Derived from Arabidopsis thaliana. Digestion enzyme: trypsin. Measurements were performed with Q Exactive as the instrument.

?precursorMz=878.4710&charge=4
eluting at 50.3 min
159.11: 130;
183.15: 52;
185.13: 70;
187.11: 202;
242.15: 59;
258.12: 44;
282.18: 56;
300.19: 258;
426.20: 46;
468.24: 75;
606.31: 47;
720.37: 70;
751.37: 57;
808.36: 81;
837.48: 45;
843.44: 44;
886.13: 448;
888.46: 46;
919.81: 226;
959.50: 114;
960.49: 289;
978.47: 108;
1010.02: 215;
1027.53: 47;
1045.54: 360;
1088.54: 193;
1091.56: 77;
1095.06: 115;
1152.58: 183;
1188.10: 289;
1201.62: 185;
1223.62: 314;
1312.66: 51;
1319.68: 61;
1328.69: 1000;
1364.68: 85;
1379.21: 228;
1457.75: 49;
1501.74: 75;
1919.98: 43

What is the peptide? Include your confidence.
SVLLGNGLTPLAADVAVFSALHSSVLGLSDSDKEK - near certain, 99%

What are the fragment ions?
606.31 -> y5+ | 808.36 -> y7+ | 978.47 -> y9+ | 1091.56 -> y10+ | 1364.68 -> y13+ | 1501.74 -> y14+ | 751.37 -> y14++ | 843.44 -> y16++ | 960.49 -> y18++ | 1010.02 -> y19++ | 1045.54 -> y20++ | 1095.06 -> y21++ | 1152.58 -> y22++ | 1188.10 -> y23++ | 1223.62 -> y24++ | 1328.69 -> y26++ | 886.13 -> y26+++ | 1379.21 -> y27++ | 919.81 -> y27+++ | 187.11 -> b2+ | 300.19 -> b3+ | 1319.68 -> y26-H2O++ | 282.18 -> b3-H2O+ | 837.48 -> b9-H2O+ | 159.11 -> a2+ | 185.13 -> int(LA) | 468.24 -> int(PLAAD)

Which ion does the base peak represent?
m/z 1328.69 is identified as y26++, representing the last 26 residues (PLAADVAVFSALHSSVLGLSDSDKEK), charge 2+.